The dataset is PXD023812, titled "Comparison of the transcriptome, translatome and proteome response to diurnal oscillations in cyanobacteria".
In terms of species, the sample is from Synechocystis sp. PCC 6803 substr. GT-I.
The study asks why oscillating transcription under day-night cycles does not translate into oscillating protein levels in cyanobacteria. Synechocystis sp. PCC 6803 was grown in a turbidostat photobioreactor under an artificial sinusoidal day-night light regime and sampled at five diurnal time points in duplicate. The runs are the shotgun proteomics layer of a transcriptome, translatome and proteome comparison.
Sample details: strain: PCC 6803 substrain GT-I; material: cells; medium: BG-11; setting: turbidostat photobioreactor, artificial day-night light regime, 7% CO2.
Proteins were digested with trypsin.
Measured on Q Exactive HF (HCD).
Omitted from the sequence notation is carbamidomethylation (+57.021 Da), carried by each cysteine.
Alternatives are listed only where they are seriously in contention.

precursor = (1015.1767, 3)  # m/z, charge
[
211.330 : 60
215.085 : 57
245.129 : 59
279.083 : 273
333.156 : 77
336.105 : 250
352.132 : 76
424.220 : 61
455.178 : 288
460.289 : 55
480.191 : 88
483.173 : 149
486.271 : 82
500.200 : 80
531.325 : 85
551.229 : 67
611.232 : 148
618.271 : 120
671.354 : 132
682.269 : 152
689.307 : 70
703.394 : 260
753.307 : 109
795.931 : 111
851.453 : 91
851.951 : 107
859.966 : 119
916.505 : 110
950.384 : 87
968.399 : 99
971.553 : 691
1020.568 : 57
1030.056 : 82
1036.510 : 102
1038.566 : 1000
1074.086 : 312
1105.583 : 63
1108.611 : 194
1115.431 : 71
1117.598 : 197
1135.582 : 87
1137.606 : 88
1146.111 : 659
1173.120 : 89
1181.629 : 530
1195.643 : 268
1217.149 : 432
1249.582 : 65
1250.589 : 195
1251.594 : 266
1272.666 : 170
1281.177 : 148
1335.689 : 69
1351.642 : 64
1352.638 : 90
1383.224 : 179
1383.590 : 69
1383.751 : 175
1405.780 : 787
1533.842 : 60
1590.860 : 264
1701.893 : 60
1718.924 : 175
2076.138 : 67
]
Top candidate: MM[Oxidation]GFQAAGSAPFIQGQPISHPETLATAIR (low, 50%); M[Oxidation]MGFQAAGSAPFIQGQPISHPETLATAIR (low, 45%)
The site of the modification is ambiguous.
Protein: Threonine synthase (thrC, P74193) | Residues: 246-274 | Precursor neutral mass: 3042.508 Da
Fragment ions for the first candidate: 460.29 y4; 531.33 y5; 971.55 y9; 1108.61 y10; 1195.64 y11; 1405.78 y13; 703.39 y13 2+; 1533.84 y14; 1590.86 y15; 795.93 y15 2+; 1718.92 y16; 859.97 y16 2+; 916.51 y17 2+; 2076.14 y19; 1038.57 y19 2+; 1074.09 y20 2+; 1117.60 y21 2+; 1146.11 y22 2+; 1181.63 y23 2+; 1217.15 y24 2+; 1281.18 y25 2+; 1383.22 y27 2+; 279.08 b2; 336.11 b3; 483.17 b4; 611.23 b5; 682.27 b6; 753.31 b7; 968.40 b10; 1701.89 y16-NH3; 851.45 y16-NH3 2+; 1030.06 y19-NH3 2+; 1137.61 y22-NH3 2+; 1173.12 y23-NH3 2+; 1272.67 y25-NH3 2+; 215.09 b2-CH4SO; 618.27 b6-CH4SO; 689.31 b7-CH4SO; 950.38 b10-H2O; 455.18 a4; 245.13 int PF; 333.16 int GFQ; 352.13 int M[Oxidation]GF; 480.19 int M[Oxidation]GFQ; 486.27 int PFIQ; 671.35 int PFIQGQ; 851.95 y16-NH3 2+ 13C